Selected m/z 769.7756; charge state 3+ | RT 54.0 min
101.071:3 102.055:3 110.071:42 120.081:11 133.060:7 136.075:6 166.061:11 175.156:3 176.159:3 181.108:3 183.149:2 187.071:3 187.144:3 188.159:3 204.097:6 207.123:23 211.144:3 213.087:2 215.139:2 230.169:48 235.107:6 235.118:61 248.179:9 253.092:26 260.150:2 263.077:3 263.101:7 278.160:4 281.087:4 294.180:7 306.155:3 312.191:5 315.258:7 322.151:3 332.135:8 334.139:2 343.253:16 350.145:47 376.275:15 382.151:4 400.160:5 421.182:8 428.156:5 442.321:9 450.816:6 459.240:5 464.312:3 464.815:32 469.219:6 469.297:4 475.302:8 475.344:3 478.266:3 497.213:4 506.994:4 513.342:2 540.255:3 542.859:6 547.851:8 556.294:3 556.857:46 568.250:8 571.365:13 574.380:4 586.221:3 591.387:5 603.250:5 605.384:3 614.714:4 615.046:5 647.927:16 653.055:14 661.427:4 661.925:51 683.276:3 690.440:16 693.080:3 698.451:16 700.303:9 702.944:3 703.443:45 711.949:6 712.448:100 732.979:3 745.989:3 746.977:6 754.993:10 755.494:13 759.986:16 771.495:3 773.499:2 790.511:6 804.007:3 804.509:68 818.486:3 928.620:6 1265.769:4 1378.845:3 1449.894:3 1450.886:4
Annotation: 133.060 is y1 +N; 204.097 is y2 +A; 603.250 is y5 +HDF; 700.303 is y6 +P; 343.253 is b1 +(tmt)-L; 442.321 is b2 +V; 571.365 is b3 +E; 928.620 is b4 +K(tmt); 464.815 is b4++; 513.342 is b5++ +P; 556.857 is b6++ +S; 605.384 is b7++ +P; 661.925 is b8++ +L; 712.448 is b9++ +T; 804.509 is b11++ +LA; 187.071 is y2-NH3; 334.139 is y3-NH3; 586.221 is y5-NH3; 683.276 is y6-NH3; 547.851 is b6-H2O++; 703.443 is b9-H2O++; 759.986 is b10-H2O++; 315.258 is a1; 183.149 is int PL-CO; 187.144 is int LT-CO; 207.123 is int PH-CO; 211.144 is int PL; 215.139 is int LT; 235.107 is int DF-CO; 235.118 is int PH; 253.092 is int HD; 263.101 is int DF; 294.180 is int PLT-H2O; 306.155 is int APH; 312.191 is int PLT; 350.145 is int PHD; 400.160 is int HDF; 421.182 is int APHD; 497.213 is int PHDF; 568.250 is int PHDFA; 102.055 is E immonium; 110.071 is H immonium; 120.081 is F immonium; 230.169 is cleaved tag
Possible peptides:
1. (tmt)-LVEK(tmt)PSPLTLAPHDFAN	99%
Precursor mass error: +0.4 ppm
Explained intensity: 72%
Bonds covered: 13 of 16
Observed mass: 2306.305 Da
Cleavage: one end was not made by the enzyme
Order taken from the database: L10-A11, H13-F15

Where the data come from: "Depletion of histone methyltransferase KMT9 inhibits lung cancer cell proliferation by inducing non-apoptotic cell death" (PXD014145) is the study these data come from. This one is from Homo sapiens. Digested with trypsin. Mass spectrometer Q Exactive, fragmentation HCD.